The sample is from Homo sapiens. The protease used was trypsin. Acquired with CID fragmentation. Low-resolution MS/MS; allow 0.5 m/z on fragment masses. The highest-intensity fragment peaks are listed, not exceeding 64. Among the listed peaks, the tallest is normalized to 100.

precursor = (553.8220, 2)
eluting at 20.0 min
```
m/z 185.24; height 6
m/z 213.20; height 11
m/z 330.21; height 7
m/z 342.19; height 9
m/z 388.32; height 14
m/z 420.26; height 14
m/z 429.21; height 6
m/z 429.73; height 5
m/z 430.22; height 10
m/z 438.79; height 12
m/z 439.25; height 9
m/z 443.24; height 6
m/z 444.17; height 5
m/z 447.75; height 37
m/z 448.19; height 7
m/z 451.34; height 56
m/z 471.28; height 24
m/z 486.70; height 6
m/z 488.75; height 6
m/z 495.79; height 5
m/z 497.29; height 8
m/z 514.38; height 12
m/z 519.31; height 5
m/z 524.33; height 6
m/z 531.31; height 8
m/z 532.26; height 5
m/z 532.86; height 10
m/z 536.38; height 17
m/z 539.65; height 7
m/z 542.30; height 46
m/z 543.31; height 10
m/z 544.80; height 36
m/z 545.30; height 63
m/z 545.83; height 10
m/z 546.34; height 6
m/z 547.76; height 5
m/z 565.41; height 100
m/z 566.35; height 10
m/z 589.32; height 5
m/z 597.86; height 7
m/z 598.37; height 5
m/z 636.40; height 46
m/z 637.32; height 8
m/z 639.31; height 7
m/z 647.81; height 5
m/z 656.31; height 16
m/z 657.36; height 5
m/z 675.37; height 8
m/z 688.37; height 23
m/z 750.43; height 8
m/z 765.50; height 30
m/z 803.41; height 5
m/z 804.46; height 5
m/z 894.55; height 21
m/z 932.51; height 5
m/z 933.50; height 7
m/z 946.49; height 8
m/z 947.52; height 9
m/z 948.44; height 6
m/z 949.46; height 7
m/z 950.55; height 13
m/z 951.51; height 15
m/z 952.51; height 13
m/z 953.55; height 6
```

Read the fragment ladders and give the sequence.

The uncharged mass of the precursor at m/z 553.8220 (2+) is 1105.629 Da.

Reading the y ions from the C-terminus, with water plus a proton (19.018) as the start:
y1 451.34: +432.32 = K(+304.21)
y2 565.41: +114.07 = N
y3 636.40: +70.99 = A
y4 765.50: +129.10 = E
y5 894.55: +129.05 = E
Beyond the last y ion, up to the whole peptide (MH+): 212.09 = possibly D + P, or L/I + V (order not shown)

The b-ion series, read from the N-terminus, with a start of 1.007 (one proton):
b2 213.20: +212.19 = possibly D + P, or L/I + V (order not shown)
b3 342.19: +128.99 = E
b4 471.28: +129.09 = E
b5 542.30: +71.02 = A
b6 656.31: +114.01 = N
(MH+ - H2O) less the final b ion: 432.32 = K(+304.21)

Result: <212.19>EEANK(+304.21), incomplete where a mass is shown.

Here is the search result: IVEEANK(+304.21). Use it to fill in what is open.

212.19: IV, 212.152 by calculation
The peptide's calculated mass is 1105.630 Da.

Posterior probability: 0.99
Fragment ions: {"y1+": 451.34, "y2+": 565.41, "y3+": 636.40, "y4+": 765.50, "y5+": 894.55, "y5++": 447.75, "y6++": 497.29, "b2+": 213.20, "b3+": 342.19, "b4+": 471.28, "b5+": 542.30, "b6+": 656.31, "y5-H2O++": 438.79, "b5-H2O+": 524.33, "b6-NH3+": 639.31, "a2+": 185.24, "a4+": 443.24, "precursor-H2O++": 545.30, "b5+ isotope": 543.31, "y2+ isotope": 566.35, "y3+ isotope": 637.32, "b6+ isotope": 657.36}